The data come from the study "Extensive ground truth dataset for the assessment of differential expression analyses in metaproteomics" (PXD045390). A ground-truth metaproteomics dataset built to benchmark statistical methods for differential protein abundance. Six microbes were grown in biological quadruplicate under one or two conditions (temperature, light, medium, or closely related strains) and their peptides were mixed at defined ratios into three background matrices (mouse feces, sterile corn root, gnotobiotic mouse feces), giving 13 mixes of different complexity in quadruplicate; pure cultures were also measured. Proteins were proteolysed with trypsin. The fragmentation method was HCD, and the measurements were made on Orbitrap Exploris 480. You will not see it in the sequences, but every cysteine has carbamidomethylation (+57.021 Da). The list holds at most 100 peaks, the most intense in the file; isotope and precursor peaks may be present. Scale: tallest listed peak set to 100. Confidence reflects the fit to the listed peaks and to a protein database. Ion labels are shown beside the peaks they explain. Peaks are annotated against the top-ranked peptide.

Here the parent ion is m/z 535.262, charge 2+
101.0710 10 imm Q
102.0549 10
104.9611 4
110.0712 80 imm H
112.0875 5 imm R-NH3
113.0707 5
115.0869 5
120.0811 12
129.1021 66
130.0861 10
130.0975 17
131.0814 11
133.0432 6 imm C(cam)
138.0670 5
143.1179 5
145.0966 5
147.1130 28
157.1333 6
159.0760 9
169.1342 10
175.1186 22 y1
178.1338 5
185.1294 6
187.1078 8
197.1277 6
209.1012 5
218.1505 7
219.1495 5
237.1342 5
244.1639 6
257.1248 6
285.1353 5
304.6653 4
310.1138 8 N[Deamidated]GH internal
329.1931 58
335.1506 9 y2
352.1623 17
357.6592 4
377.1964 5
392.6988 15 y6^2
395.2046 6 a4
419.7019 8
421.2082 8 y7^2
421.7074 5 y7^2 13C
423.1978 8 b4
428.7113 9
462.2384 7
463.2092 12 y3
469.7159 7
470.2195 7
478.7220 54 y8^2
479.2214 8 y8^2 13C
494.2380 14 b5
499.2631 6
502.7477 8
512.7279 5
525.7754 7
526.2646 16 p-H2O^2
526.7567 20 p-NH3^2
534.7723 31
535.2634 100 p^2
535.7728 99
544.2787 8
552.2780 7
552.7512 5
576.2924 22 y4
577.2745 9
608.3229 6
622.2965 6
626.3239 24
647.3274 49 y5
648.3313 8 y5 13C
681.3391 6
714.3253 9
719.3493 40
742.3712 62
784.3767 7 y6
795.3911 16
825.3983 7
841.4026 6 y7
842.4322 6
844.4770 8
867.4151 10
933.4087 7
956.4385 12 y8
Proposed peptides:
#1 LN[Deamidated]GHALQCR (confidence 0.99)
Modified residues: deamidation on N2 | Molecular formula: C43H72N16O14S | Calculated mass: 1068.5135 Da | Explained intensity: 39% | Cleavages seen: 8 of 8 | Stretches of unproven order: none